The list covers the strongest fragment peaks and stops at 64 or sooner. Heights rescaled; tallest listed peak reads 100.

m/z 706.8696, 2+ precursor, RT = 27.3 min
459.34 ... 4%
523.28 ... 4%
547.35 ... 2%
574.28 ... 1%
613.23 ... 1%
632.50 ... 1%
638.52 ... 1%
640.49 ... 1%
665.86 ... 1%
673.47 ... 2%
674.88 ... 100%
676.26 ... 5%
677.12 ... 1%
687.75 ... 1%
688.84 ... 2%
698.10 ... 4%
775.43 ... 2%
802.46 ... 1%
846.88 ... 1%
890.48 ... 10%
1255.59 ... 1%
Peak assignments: y2 +M(+15.99)K(+229.16) 523.28; b3 +(+229.16)-STE 547.35; b4 +E 676.26; b5 +V 775.43; b6 +D 890.48; prec-H2O²⁺ 698.10; b4 isotope 677.12
Leading candidate: (+229.16)-STEEVDM(+15.99)K(+229.16) (prob. 90%)
Modified residues: a TMT 6/10/11-plex tag on the N-terminus, oxidation on M7 and a TMT 6/10/11-plex tag on K8
Formula: C53[13C]8H103N11[15N]2O22S
Calculated monoisotopic mass: 1411.7270 Da
Matched intensity: 19%
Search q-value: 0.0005
Observed mass: 1411.725 Da

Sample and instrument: This one is from Homo sapiens. Sample conditions: fraction: 5. Proteins were cut into peptides with trypsin. Fragment spectra were generated by CID and measured on Orbitrap Fusion Lumos. Fragment masses are of low resolution, good to about 0.5 m/z.